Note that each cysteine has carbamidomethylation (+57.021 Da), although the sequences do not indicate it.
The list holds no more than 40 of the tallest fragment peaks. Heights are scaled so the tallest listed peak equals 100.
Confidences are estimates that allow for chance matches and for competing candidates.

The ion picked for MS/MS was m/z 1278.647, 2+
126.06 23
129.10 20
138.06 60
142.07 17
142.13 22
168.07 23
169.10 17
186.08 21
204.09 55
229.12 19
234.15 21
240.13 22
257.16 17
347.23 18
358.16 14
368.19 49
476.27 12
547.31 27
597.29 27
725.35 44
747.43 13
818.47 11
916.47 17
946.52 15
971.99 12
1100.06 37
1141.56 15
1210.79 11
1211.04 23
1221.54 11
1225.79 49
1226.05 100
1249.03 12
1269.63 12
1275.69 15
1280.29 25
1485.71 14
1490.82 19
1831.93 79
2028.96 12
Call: VEEPAAQPEDSKTEVQATVAEISK
Estimated confidence: 0.99
Could also be: -
Mods: none; Formula: C108H178N28O43; Calculated mass: 2555.2603 Da; Protein match: Uncharacterized protein (778506, A0A8R2GCP9); Position in protein: 139-162; Neutral mass: 2555.279 Da; Order taken from the database: V1-E2, P4-A6, P8-D10, S11-K12, T13-V15, T18-V19, S23-K24
Fragment matches: y1-18 = 129.10; b2 = 229.12; y2 = 234.15; int PAA = 240.13; y3 = 347.23; b3 = 358.16; int PAAQ = 368.19; y4 = 476.27; y5 = 547.31; b6 = 597.29; b7 = 725.35; y7 = 747.43; y8 = 818.47; y17^2 = 916.47; y9 = 946.52; y18-17^2 = 971.99; y21^2 = 1100.06; parent-18^2 = 1269.63; y12 = 1275.69; y14 = 1490.82; y17 = 1831.93

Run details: Species sampled: Bombyx mori. Conditions of this sample: extract: HILIC glycopeptide enrichment, trypsin in-solution digest. The proteins underwent trypsin digestion. The instrument in this experiment was Q Exactive HF; ions were fragmented by HCD.